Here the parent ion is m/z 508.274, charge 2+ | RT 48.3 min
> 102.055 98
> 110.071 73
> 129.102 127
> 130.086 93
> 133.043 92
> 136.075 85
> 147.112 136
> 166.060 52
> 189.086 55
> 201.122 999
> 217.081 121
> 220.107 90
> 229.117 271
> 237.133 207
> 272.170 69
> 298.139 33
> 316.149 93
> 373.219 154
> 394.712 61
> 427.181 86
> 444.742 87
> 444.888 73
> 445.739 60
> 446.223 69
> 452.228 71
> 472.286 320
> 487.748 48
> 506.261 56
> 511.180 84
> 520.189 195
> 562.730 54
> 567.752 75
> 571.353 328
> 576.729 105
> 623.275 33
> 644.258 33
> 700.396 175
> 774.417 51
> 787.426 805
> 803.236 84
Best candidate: DISEVVTPR
Estimated confidence: firm
Bonds covered: 6 of 8
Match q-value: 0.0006
From protein: Complement factor B (CFB, P00751)
Stretches of unproven order: D1-I2, P8-R9
Assigned peaks:
> 102.055 98 imm. E
> 110.071 73 ?
> 129.102 127 ?
> 130.086 93 ?
> 133.043 92 ?
> 136.075 85 ?
> 147.112 136 ?
> 166.060 52 ?
> 189.086 55 int SE-CO
> 201.122 999 a2
> 217.081 121 int SE
> 220.107 90 ?
> 229.117 271 b2
> 237.133 207 ?
> 272.170 69 y2
> 298.139 33 b3-H2O
> 316.149 93 b3
> 373.219 154 y3
> 394.712 61 ?
> 427.181 86 b4-H2O
> 444.742 87 ?
> 444.888 73 ?
> 445.739 60 ?
> 446.223 69 ?
> 452.228 71 ?
> 472.286 320 y4
> 487.748 48 ?
> 506.261 56 ?
> 511.180 84 ?
> 520.189 195 ?
> 562.730 54 ?
> 567.752 75 ?
> 571.353 328 y5
> 576.729 105 ?
> 623.275 33 ?
> 644.258 33 ?
> 700.396 175 y6
> 774.417 51 ?
> 787.426 805 y7
> 803.236 84 ?

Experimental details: Source organism: Homo sapiens. Proteins were subjected to digestion with trypsin. Measured on Q Exactive (HCD).